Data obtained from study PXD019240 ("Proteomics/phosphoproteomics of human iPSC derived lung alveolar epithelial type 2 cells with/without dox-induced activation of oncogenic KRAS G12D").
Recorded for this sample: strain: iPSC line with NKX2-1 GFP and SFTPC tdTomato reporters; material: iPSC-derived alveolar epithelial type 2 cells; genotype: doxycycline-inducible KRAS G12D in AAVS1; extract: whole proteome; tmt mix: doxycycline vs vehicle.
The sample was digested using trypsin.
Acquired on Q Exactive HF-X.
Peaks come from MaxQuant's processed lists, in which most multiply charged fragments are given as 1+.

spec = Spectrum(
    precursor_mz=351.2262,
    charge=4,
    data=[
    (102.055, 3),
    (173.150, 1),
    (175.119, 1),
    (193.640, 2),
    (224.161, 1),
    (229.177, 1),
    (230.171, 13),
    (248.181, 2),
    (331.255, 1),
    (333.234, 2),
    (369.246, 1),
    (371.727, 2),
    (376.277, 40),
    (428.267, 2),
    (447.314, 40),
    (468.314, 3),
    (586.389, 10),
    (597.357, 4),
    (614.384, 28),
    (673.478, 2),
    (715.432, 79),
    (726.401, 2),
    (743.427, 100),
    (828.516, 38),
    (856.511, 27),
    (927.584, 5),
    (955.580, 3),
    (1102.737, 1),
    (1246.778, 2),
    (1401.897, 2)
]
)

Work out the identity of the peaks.
376.277	y1 +K(+229.16)
447.314	y2 +A
224.161	y2(2+)
193.640	b1(2+) +(+229.16)-R
614.384	b3 +VE
743.427	b4 +E
856.511	b5 +L
955.580	b6 +V
468.314	b2-NH3
597.357	b3-NH3
726.401	b4-NH3
586.389	a3
715.432	a4
828.516	a5
927.584	a6
102.055	imm. E
230.171	whole tag

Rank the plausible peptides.
(+229.16)-RVEELVAK(+229.16) [firm]

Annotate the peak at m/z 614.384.
The ion observed at m/z 614.384 is b3. It represents the first 3 residues (RVE), charge 1+.

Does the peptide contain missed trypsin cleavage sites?
1 altogether: after R1.

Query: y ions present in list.
y1 and y2.